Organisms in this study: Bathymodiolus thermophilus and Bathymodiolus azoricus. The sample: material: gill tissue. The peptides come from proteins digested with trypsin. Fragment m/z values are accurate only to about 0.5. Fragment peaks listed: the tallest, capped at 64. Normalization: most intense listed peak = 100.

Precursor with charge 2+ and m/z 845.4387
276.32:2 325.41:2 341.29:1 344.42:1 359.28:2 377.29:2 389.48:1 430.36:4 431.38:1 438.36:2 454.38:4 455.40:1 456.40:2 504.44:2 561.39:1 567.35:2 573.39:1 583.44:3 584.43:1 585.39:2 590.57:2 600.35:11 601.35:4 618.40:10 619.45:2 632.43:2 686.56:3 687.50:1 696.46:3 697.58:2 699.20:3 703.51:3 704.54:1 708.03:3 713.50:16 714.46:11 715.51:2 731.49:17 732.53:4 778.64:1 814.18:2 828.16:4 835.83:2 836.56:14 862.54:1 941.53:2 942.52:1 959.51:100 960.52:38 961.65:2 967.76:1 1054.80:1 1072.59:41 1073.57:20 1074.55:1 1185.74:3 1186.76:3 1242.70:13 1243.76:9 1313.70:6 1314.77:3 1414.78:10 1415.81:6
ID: FQTAGIIPTEQDIEK (secure)
PTMs: none; Molecular formula: C75H120N18O26; Calculated monoisotopic mass: 1688.8621 Da; Mass error: +0.4 ppm; Matched intensity: 78%; Measured neutral mass: 1688.863 Da; Order not fixed by the main ion series: F1-Q2, P8-K15
Marked peaks: 959.51 = y8, 1072.59 = y9, 960.52 = y8+i, 1073.57 = y9+i, 731.49 = b7, 713.50 = b7-H2O, 836.56 = precursor-H2O^2, 1242.70 = y11, 600.35 = b6-H2O, 618.40 = b6, 1414.78 = y13 or b13, 1243.76 = y11+i, 1313.70 = y12, 732.53 = b7+i, 430.36 = b4-H2O, 703.51 = a7, 708.03 = y13^2, 1185.74 = y10, 1314.77 = y12+i, 359.28 = b3-H2O, 619.45 = b6+i